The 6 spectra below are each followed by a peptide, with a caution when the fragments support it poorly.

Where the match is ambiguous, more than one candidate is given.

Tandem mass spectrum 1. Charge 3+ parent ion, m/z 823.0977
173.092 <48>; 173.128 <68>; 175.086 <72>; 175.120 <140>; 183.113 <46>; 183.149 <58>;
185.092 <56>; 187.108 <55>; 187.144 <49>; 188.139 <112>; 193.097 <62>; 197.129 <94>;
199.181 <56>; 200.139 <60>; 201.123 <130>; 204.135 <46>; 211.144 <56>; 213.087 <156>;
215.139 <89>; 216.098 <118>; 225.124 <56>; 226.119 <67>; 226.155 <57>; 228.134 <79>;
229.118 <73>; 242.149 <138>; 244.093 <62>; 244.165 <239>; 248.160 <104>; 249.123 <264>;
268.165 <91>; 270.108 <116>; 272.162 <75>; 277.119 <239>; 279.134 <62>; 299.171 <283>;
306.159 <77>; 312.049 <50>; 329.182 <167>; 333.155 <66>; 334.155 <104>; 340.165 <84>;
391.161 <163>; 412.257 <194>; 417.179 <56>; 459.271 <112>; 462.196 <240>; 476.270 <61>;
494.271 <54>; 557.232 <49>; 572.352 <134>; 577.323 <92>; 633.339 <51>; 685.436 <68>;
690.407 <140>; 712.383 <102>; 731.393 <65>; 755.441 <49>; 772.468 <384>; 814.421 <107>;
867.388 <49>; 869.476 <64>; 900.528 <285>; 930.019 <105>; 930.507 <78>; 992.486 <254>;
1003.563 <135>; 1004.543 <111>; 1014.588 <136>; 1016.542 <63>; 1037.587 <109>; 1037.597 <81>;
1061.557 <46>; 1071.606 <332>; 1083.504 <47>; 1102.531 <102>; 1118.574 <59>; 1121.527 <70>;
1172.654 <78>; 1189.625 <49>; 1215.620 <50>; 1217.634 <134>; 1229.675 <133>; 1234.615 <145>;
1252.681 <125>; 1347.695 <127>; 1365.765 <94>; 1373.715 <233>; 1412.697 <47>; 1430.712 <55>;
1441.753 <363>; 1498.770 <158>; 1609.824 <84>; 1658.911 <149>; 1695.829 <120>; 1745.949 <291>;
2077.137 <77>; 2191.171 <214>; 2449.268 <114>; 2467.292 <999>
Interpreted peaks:
* 175.120 = y1 +R
* 459.271 = y4 +GNI
* 572.352 = y5 +L
* 685.436 = y6 +L
* 772.468 = y7 +S
* 900.528 = y8 +Q
* 1037.587 = y9 +H
* 1252.681 = y11 +SQ
* 1365.765 = y12 +I
* 1658.911 = y14 +H[+57.0215]V
* 1745.949 = y15 +S
* 930.019 = y16++ +L
* 1003.563 = y17++ +F
* 2077.137 = y18 +A
* 2191.171 = y19 +N
* 277.119 = b2 +FE
* 391.161 = b3 +N
* 462.196 = b4 +A
* 1102.531 = b9
* 1215.620 = b10 +I
* 1430.712 = b12 +SQ
* 1695.829 = b14 +HQ
* 755.441 = y7-NH3
* 1412.697 = b12-H2O
* 249.123 = a2
* 2467.292 = precursor
* 329.182 = int ISQ
* 333.155 = int NAF
* 494.271 = int LSH[+57.0215]V
Shortlist:
1. FENAFLSH[+57.0215]VISQHQSLLGNIR - 70%

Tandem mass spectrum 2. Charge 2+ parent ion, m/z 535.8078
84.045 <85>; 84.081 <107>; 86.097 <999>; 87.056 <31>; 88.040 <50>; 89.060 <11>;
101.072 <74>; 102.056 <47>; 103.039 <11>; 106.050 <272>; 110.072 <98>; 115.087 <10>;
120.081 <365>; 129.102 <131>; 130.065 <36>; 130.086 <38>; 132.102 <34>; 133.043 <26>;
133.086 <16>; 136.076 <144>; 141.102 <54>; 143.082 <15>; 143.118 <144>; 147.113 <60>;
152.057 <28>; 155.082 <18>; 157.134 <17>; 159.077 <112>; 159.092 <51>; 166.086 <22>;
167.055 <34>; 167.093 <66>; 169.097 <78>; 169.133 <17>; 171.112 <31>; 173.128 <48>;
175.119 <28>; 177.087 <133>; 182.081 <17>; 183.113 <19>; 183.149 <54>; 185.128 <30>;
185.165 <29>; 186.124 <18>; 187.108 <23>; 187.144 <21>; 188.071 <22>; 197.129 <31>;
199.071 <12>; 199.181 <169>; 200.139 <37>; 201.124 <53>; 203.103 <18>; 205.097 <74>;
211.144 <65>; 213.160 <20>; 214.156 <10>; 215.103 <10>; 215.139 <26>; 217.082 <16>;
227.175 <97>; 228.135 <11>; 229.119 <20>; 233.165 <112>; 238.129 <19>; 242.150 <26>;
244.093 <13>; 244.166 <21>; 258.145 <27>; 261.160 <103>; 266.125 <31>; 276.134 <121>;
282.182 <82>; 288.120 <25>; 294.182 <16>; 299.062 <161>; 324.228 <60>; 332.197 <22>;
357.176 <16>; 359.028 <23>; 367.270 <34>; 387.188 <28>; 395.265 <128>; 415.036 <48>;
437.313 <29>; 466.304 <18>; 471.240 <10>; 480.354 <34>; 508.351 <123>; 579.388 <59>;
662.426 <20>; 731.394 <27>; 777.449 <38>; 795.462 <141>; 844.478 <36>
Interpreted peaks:
* 106.050 = y1 +S
* 177.087 = y2 +A
* 169.097 = b2 +AP
* 282.182 = b3 +I
* 395.265 = b4 +L
* 508.351 = b5 +I
* 579.388 = b6 +A
* 795.462 = b8 +TD
* 88.040 = y1-H2O
* 159.077 = y2-H2O
* 258.145 = y3-H2O
* 662.426 = b7-H2O
* 777.449 = b8-H2O
* 141.102 = a2
* 367.270 = a4
* 480.354 = a5
* 288.120 = int ATD
* 324.228 = int PIL
* 387.188 = int ATDV
* 437.313 = int PILI
* 86.097 = immonium L/I
Shortlist:
1. APILIATDVAS - 99%
Theoretical neutral mass: 1069.6019 Da
Cleavages seen: 8 of 10
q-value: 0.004
Specificity: one end was not made by the enzyme

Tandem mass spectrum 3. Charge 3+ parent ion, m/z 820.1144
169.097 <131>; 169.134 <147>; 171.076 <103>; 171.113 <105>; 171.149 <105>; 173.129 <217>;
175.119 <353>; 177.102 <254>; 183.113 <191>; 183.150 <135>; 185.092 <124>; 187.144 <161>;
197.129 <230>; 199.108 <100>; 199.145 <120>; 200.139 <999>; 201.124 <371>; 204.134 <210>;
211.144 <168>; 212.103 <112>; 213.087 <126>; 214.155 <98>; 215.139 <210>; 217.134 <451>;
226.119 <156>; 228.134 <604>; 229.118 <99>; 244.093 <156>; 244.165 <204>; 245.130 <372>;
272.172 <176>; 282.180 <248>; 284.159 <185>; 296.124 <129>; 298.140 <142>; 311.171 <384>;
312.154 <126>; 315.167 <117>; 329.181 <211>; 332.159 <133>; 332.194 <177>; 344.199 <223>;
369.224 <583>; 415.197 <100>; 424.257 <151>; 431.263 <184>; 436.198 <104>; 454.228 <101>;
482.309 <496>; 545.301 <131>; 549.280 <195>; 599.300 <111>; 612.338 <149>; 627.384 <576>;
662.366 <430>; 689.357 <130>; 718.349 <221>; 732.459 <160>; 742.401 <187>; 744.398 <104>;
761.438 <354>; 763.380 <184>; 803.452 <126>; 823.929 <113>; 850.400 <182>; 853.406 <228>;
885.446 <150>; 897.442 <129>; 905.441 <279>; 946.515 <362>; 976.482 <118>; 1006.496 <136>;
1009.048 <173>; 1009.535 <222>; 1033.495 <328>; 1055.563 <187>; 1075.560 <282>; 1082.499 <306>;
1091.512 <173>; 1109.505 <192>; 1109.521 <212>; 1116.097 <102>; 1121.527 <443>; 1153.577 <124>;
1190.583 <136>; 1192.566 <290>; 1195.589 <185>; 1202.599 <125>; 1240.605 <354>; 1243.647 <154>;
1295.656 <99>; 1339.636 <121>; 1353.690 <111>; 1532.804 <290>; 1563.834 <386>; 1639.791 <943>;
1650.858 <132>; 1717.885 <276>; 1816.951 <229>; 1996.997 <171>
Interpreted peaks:
* 204.134 = y2 +GK
* 332.194 = y3 +Q
* 431.263 = y4 +V
* 627.384 = y6 +PV
* 742.401 = y7 +D
* 1532.804 = y14
* 823.929 = y15++ +N
* 1717.885 = y16 +A
* 1816.951 = y17 +V
* 1009.048 = y19++ +SL
* 1116.097 = y21++ +TL
* 228.134 = b2 +NI
* 329.181 = b3 +T
* 315.167 = y3-NH3
* 311.171 = b3-H2O
* 312.154 = b3-NH3
* 424.257 = b4-H2O
* 1055.563 = b20-NH3++
* 200.139 = a2
Shortlist:
1. NITLSLVANPSH[+57.0215]LEAVDPVVQGK - 50%
2. NITLSLVANPSHLE[+57.0215]AVDPVVQGK - 15%

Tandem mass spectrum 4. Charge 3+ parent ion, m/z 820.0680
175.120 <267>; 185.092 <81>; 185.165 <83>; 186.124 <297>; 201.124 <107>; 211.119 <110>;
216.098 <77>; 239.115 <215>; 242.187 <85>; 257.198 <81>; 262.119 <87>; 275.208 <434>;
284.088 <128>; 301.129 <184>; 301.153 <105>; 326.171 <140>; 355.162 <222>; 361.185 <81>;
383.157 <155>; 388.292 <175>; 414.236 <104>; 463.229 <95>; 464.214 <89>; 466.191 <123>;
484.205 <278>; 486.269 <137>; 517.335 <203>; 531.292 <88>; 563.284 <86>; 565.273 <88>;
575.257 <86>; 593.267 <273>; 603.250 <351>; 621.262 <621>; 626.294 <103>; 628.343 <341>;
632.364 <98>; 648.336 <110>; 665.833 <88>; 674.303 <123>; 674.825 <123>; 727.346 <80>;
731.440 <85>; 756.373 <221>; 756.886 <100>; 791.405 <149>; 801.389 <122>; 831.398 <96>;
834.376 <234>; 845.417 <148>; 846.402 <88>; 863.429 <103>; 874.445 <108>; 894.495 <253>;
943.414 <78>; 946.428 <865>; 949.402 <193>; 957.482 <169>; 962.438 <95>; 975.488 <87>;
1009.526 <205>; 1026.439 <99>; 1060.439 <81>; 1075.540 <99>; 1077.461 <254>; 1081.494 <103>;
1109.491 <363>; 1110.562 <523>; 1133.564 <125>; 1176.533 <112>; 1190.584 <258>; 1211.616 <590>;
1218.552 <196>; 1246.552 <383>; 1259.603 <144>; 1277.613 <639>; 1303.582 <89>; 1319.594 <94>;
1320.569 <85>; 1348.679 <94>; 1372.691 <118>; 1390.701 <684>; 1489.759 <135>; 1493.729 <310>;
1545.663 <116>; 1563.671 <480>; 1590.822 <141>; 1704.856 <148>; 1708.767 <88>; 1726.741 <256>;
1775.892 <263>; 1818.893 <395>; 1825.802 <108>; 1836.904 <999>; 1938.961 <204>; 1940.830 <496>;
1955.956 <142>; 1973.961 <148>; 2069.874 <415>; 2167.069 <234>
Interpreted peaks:
* 175.120 = y1 +R
* 361.185 = y3 +AD
* 1081.494 = y9
* 186.124 = b1 +[+57.0215]-K
* 301.153 = b2 +D
* 414.236 = b3 +L
* 648.336 = b5 +YA
* 863.429 = b7 +NT
* 831.398 = y7-H2O
* 962.438 = y8-H2O
* 845.417 = b7-H2O
* 846.402 = b7-NH3
Shortlist:
1. [+57.0215]-KDLYANTVLSGGTTMYPDIADR - 20%
2. K[+57.0215]DLYANTVLSGGTTMYPDIADR - 15%

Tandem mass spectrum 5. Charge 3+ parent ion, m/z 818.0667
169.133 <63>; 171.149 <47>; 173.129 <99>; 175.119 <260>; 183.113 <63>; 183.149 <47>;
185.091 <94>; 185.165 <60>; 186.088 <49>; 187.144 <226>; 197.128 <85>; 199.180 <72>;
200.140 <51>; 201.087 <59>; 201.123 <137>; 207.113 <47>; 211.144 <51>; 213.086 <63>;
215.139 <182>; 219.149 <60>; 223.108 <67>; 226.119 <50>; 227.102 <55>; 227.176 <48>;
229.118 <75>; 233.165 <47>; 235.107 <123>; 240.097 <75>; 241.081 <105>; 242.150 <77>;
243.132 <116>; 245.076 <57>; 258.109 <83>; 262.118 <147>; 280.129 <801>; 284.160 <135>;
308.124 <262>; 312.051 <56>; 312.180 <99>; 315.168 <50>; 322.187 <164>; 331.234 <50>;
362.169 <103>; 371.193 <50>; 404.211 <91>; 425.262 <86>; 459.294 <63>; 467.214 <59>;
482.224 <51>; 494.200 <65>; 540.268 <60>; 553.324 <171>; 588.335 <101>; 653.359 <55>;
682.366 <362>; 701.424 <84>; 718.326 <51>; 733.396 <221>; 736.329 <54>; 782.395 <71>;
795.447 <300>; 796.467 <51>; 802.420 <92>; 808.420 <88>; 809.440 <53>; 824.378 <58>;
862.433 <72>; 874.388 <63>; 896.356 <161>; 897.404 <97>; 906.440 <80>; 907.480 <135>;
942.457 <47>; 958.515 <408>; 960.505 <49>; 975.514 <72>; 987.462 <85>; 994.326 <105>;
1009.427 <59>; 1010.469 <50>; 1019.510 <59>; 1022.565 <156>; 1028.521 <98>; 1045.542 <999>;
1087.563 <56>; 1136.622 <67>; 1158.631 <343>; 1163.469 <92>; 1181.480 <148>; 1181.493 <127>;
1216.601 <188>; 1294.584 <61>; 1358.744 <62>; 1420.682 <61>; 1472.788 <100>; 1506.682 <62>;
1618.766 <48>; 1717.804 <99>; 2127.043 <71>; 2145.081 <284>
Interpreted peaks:
* 175.119 = y1 +R
* 312.180 = y2 +H
* 425.262 = y3 +I
* 553.324 = y4 +Q
* 682.366 = y5 +E
* 795.447 = y6 +L
* 958.515 = y7 +Y
* 1045.542 = y8 +S
* 1158.631 = y9 +I
* 1358.744 = y11 +SL
* 1472.788 = y12 +N
* 2145.081 = y17
* 308.124 = b2 +[+57.0215]-SY
* 494.200 = b3 +W
* 1181.480 = b9
* 1294.584 = b10 +L
* 1028.521 = y8-NH3
* 2127.043 = y17-H2O
* 1163.469 = b9-H2O
* 280.129 = a2
* 173.129 = int SL-CO
* 183.113 = int SL-H2O
* 199.180 = int LI-CO
* 201.123 = int SL
* 215.139 = int LE-CO
* 227.176 = int LI
* 240.097 = int EQ-H2O
* 242.150 = int QI
* 243.132 = int LE
* 245.076 = int ED
* 258.109 = int EQ
* 315.168 = int NSL
* 371.193 = int LEQ
Shortlist:
1. [+57.0215]-SYWEDNKNSLISYLEQIHR - 70%

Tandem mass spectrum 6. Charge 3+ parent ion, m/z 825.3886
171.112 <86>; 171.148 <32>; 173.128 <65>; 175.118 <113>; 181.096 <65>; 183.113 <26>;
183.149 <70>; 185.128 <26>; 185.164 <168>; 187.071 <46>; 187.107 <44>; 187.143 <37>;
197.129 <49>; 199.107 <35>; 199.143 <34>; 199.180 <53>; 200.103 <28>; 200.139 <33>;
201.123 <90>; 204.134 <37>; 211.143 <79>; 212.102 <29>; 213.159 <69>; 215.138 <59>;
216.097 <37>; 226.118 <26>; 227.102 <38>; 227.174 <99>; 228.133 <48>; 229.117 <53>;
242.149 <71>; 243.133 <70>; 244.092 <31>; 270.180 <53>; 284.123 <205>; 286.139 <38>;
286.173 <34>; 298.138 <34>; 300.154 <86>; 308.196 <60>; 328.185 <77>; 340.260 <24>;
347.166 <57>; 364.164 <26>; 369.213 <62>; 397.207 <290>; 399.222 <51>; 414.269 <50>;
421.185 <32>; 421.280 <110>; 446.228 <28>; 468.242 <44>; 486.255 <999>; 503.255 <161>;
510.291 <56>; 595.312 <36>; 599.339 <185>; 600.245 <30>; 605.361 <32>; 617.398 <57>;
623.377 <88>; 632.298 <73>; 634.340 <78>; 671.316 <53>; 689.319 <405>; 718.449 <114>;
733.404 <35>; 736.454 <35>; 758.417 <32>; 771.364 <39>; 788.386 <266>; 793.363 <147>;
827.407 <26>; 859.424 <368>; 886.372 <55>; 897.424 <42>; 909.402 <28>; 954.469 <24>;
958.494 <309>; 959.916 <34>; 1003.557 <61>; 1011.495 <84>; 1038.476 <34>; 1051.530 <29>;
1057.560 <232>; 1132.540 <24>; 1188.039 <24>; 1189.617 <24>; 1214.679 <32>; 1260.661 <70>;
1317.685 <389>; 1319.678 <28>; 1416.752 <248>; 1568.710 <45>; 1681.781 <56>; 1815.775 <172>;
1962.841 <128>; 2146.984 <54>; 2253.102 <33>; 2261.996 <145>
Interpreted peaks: none
Shortlist: unidentified

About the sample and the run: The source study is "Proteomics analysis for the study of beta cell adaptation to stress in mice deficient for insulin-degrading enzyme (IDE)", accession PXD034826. The sample under study is from Mus musculus. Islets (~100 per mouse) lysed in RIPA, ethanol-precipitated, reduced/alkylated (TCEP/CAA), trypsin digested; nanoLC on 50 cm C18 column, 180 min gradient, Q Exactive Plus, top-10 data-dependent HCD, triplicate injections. The sample was digested using trypsin. Multiply charged fragments may be listed at their singly charged m/z, since the data were charge-deconvoluted.